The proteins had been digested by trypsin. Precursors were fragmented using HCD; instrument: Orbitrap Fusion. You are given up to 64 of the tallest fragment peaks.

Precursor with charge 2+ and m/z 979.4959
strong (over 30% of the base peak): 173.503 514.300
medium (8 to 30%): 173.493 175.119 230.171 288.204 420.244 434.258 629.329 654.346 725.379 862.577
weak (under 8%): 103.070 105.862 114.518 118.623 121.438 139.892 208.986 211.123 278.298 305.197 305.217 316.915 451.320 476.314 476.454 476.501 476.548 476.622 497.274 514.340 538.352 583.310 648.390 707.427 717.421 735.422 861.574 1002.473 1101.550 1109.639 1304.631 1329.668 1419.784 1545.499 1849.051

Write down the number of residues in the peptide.
The peptide is 14 residues long.

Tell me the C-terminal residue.
Arginine (R)

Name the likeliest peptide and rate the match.
[TMTpro]-DYAAYNVLDDPELR
Confidence: near certain, 99%

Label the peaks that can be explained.
175.119,y1
288.204,y2
305.217,intact tag
420.244,b1
497.274,y4-17
514.300,y4
583.310,b2
629.329,y5
654.346,b3
725.379,b4
1002.473,b6
1101.550,b7
1304.631,y11
1329.668,b9

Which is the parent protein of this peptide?
Glutaredoxin-related protein 5, mitochondrial (Glrx5, Q80Y14), residues 80 to 93.